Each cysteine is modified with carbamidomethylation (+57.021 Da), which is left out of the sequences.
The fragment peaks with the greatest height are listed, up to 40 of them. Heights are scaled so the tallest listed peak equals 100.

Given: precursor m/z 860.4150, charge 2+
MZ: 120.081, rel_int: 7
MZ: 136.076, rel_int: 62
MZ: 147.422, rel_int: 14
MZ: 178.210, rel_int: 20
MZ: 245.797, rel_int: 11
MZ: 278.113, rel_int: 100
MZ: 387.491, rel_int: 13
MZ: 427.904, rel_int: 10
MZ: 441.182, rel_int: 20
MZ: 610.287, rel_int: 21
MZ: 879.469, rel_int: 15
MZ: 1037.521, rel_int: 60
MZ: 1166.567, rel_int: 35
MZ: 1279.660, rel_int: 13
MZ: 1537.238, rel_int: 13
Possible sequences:
  YNYLEGTAVVNGYEK - highly likely, 90%
Modified residues: none | Calculated mass: 1718.8152 Da | Precursor error: +0.2 ppm | Intensity explained: 79% | Neutral mass: 1718.815 Da | Order taken from the database: Y1-N2, G6-T7, A8-V10, N11-K15
Fragment matches:
136.08 → immonium Y
278.11 → b2
441.18 → b3
610.29 → y5
879.47 → y8
1037.52 → y10
1166.57 → y11
1279.66 → y12

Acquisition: The study covers Spodoptera frugiperda and Trichoplusia ni. Conditions of this sample: strain: High Five; material: cells; extract: tryptic peptides, high pH reversed-phase prefractionated; method: MaxQuant Andromeda peak list, HCD FTMS. The peptides come from proteins digested with trypsin. Multiply charged fragments may be listed at their singly charged m/z, since the data were charge-deconvoluted.